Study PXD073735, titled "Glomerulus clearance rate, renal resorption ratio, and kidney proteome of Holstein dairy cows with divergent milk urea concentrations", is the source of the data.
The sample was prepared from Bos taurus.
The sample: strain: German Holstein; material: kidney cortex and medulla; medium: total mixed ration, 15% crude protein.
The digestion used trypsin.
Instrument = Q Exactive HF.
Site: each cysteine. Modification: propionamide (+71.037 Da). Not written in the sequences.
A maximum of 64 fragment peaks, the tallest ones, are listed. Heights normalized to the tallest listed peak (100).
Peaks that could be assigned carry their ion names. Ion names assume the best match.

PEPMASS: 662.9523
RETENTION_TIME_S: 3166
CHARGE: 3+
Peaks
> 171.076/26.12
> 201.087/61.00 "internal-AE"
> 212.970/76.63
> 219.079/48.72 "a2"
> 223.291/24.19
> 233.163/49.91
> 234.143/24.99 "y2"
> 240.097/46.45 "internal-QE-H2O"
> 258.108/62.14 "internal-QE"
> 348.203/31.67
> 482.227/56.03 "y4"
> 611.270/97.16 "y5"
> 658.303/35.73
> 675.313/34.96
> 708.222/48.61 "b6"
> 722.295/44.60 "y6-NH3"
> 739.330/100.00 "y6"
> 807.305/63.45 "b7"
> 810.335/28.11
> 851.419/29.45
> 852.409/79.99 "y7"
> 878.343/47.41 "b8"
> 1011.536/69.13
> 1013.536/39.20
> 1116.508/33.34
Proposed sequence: DMGM[Oxidation]QEVAEQLQETM[Oxidation]SK (tentative) / DM[Oxidation]GMQEVAEQLQETM[Oxidation]SK (tentative)
Same sequence; the site is what is uncertain.
Protein match: Apoptosis-associated speck-like protein containing a CARD (PYCARD, Q8HXK9)
Organism: Bos taurus